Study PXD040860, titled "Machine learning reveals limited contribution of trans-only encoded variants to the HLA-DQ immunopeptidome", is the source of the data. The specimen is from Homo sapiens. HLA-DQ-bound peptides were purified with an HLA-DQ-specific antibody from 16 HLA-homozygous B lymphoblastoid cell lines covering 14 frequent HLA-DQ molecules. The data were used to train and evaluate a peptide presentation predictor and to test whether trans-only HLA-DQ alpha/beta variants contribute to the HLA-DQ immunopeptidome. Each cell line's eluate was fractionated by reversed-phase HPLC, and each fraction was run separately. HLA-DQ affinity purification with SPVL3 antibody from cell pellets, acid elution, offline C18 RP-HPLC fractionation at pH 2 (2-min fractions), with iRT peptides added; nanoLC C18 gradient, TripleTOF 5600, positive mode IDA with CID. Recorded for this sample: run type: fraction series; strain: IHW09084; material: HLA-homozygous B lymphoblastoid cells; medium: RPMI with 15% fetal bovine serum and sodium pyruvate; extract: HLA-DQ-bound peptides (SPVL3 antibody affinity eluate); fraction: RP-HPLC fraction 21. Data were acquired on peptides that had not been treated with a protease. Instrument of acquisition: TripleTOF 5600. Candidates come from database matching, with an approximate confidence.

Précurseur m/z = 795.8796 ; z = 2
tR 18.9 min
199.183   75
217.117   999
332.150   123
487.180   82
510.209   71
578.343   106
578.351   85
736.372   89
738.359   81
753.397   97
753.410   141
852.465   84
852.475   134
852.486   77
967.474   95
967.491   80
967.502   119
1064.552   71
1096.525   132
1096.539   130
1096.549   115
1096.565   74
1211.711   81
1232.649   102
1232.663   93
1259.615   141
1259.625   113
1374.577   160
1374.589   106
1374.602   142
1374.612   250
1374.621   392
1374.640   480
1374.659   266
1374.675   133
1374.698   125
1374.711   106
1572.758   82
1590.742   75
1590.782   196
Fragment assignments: a2 199.183, y2 217.117, y3 332.150, b6-NH3 736.372, b6 753.410, b7 852.475, b8 967.502, b9 1096.539, b10 1259.615, b11 1374.640, prec 1590.742
Putative peptide: LIQNHFVDEYDPT
P(correct): 99%
Next best: none in contention
Formula: C72H103N17O24 | Share of listed intensity explained: 41% | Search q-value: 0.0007